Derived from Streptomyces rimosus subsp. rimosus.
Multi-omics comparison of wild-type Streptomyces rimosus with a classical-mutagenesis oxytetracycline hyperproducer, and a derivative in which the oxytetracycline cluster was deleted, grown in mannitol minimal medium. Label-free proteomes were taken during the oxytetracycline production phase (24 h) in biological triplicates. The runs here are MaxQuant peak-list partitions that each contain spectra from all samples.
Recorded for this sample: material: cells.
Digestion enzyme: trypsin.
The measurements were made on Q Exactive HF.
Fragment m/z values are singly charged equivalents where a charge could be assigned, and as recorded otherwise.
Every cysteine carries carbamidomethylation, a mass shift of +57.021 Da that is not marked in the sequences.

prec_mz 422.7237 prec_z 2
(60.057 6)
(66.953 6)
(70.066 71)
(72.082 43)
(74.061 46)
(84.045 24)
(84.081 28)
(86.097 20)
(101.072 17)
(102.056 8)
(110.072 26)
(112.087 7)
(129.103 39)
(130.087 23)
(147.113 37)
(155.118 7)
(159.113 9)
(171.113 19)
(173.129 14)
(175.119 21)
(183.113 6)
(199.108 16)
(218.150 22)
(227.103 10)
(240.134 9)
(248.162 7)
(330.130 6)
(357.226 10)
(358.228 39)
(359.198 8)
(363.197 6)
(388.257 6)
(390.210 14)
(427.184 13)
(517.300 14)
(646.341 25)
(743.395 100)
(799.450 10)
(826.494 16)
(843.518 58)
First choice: TPEEAVAK (99%)
Calculated mass: 843.4338 Da
Mass error: -1.1 ppm
Share of listed intensity explained: 64%
Bonds covered: 6 of 7
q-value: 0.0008
Taxon: Streptomyces rimosus
Labelled peaks: y1 (147.113), y2 (218.150), y4 (388.257), y5 (517.300), y6 (646.341), y7 (743.395), b2 (199.108), y1-H2O (129.103), y1-NH3 (130.087), y7-H2O 2+ (363.197), a1 (74.061), a2 (171.113), int PE (227.103), int EEA (330.130), int PEEA (427.184), imm P (70.066), imm V (72.082), imm E-H2O (84.045), imm K-NH3 (84.081), imm E (102.056)